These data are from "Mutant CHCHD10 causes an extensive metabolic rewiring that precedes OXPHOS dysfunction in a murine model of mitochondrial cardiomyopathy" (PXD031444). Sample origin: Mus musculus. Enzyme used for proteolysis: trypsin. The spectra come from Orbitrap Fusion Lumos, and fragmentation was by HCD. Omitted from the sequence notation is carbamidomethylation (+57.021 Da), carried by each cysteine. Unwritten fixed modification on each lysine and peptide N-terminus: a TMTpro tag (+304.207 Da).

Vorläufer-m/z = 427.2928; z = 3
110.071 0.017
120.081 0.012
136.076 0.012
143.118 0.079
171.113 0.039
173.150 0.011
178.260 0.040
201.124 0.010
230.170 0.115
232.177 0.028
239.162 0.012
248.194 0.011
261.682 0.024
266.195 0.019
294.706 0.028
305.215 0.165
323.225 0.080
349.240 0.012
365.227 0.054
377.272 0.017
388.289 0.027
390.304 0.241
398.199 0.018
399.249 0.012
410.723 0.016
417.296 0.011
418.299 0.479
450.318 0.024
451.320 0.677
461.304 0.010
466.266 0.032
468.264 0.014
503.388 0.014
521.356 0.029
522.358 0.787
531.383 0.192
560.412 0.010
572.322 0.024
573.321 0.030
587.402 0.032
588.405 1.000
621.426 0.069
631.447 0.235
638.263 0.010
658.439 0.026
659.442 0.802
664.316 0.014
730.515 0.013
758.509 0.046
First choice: ILGAVAK
Assignment confidence: almost certain
Monoisotopic mass: 1278.8521 Da; Precursor mass error: +3.5 ppm; Explained intensity: 86%; Bonds covered: 6 of 6; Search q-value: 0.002; From protein: Vinculin (Vcl, Q64727); Protein positions: 824-830; Neutral mass: 1278.857 Da; Order not fixed by the main ion series: none
Assigned peaks: internal LG-CO at 143.118, internal LG at 171.113, y2++ at 261.682, cleaved tag at 305.215, a1 at 390.304, b1 at 418.299, y1 at 451.320, a2 at 503.388, y2 at 522.358, b2 at 531.383, a3 at 560.412, b3 at 588.405, y3 at 621.426, a4 at 631.447, b4 at 659.442, a5 at 730.515, b5 at 758.509